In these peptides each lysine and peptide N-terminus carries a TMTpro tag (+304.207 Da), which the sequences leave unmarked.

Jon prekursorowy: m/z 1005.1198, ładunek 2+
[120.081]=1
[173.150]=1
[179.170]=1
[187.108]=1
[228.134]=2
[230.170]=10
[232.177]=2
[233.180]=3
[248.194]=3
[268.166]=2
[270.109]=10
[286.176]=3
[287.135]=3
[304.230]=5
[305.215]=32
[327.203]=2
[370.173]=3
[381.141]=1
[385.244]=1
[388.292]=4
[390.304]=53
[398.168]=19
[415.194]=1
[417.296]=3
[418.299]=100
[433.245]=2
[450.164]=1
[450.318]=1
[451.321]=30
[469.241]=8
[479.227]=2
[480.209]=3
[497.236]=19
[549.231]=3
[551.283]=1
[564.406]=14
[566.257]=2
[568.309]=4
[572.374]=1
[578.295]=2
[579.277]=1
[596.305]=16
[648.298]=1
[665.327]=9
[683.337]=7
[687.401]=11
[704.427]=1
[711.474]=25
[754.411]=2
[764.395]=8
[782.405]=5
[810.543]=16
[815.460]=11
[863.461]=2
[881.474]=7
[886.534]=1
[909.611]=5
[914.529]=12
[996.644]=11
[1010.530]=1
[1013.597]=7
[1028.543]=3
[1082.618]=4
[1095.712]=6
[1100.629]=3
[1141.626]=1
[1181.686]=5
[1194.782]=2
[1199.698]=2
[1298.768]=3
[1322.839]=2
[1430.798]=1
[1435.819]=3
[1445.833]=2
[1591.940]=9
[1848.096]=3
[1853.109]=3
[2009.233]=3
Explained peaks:
immonium F	120.08
internal VS	187.11
internal QV	228.13
internal VVS-H2O	268.17
internal PGD	270.11
internal VVS	286.18
tag ion	305.22
internal QVV	327.20
internal VVSV	385.24
a1	390.30
internal PGDQ	398.17
b1	418.30
internal SVVF	433.25
y1	451.32
internal PGDQV	497.24
y2	564.41
b3	572.37
internal PGDQVV	596.31
b4	687.40
y3	711.47
y4	810.54
b5	815.46
a6	886.53
y5	909.61
b6	914.53
y6	996.64
b7	1013.60
b8-H2O	1082.62
y7	1095.71
b8	1100.63
b9-H2O	1181.69
y8	1194.78
b9	1199.70
b10	1298.77
y9	1322.84
b11	1445.83
y12	1591.94
parent	2009.23
Plausible peptides:
- IPGDQVVSVVFIK: secure, 99%
Chemical formula: C82[13C]14H159N17[15N]4O24 | Precursor mass error: +1.6 ppm | Bonds covered: 11 of 12 | Neutral mass: 2008.225 Da | Residues the ladder does not order: P2-G3

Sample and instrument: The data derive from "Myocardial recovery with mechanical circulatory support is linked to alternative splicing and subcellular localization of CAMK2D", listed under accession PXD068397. Origin (species): Homo sapiens. Digestion enzyme: trypsin. For these measurements the instrument was Q Exactive HF-X. Peaks come from MaxQuant's processed lists, in which most multiply charged fragments are given as 1+.